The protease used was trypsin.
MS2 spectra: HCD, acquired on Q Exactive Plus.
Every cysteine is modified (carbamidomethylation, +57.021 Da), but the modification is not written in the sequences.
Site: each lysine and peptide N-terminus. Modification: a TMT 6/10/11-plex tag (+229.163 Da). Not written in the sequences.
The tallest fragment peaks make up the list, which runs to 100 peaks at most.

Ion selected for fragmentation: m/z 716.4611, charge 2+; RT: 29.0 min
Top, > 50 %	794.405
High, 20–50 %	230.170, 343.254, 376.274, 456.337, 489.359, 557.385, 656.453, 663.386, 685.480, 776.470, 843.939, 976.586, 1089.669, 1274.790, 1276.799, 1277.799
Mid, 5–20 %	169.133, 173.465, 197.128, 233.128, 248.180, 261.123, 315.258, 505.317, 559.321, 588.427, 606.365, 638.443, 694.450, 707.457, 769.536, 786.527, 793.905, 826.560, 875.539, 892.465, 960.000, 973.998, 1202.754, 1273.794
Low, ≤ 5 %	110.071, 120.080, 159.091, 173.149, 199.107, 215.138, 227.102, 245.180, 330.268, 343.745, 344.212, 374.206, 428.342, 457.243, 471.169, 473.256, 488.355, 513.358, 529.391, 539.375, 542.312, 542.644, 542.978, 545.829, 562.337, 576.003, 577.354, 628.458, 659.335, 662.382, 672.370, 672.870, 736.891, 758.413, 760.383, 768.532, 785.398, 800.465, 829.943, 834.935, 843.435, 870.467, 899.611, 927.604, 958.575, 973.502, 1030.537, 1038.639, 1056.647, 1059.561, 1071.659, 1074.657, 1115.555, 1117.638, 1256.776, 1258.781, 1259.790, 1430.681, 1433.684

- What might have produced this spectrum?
  ILTVLGTEK, 99%

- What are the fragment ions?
  y1	376.27
y2	505.32
y3	606.37
y4	663.39
y5	776.47
y6	875.54
y7	976.59
y8	1089.67
b1	343.25
b2	456.34
b3	557.39
b4	656.45
b5	769.54
b6	826.56
b7	927.60
b8	1056.65
y7-H2O	958.58
y8-H2O	1071.66
b3-H2O	539.38
b4-H2O	638.44
b8-H2O	1038.64
a1	315.26
a2	428.34
a3	529.39
a4	628.46
a7	899.61
p-H2O++	707.46
cleaved tag	230.17

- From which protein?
  AMP-dependent synthetase/ligase domain-containing protein (CTHT_0028540, G0S7R4, Chaetomium thermophilum), residues 131 to 139.

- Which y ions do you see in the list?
  y1, y2, y3, y4, y5, y6, y7 and y8.

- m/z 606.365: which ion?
  Peak m/z 606.365 -> y3: the last 3 residues (TEK), charge 1+.